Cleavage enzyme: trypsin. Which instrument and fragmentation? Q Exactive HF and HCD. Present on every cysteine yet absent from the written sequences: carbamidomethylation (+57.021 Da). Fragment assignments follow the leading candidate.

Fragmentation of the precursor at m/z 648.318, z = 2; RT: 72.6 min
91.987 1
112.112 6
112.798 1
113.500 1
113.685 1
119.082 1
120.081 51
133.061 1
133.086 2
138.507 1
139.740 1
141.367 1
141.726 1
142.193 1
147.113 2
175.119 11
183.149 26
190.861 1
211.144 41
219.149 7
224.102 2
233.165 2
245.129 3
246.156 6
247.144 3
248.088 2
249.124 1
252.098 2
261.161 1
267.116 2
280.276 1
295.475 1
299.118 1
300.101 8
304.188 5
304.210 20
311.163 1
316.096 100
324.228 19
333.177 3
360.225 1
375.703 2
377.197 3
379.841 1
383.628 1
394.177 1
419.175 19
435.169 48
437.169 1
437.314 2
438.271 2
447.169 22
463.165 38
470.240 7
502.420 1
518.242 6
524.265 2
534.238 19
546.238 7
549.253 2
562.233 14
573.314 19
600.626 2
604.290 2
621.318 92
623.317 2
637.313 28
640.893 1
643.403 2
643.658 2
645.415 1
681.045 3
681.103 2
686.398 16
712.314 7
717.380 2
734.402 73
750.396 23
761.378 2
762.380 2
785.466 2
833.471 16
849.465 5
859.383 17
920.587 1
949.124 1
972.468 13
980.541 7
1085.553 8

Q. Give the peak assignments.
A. y(1)+ +R 175.119; y(2)+ +A 246.156; y(3)+ +M 377.197; y(4)+ +F 524.265; y(5)+ +P 621.318; y(5)++ 311.163; y(6)+ +L 734.402; y(7)+ +V 833.471; y(8)+ +F 980.541; b(3)+ +(-17.03)-QGM(+15.99) 316.096; b(4)+ +F 463.165; b(5)+ +V 562.233; y(5)-NH3+ 604.290; y(6)-NH3+ 717.380; b(3)-CH4SO+ 252.098; a(4)+ 435.169; a(5)+ 534.238; int LP-CO 183.149; int LP 211.144; int FV-CO 219.149; int PF 245.129; int FV 247.144; int M(+15.99)FV 394.177; imm F 120.081

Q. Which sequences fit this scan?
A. (-17.03)-QGM(+15.99)FVLPFMAR - 0.99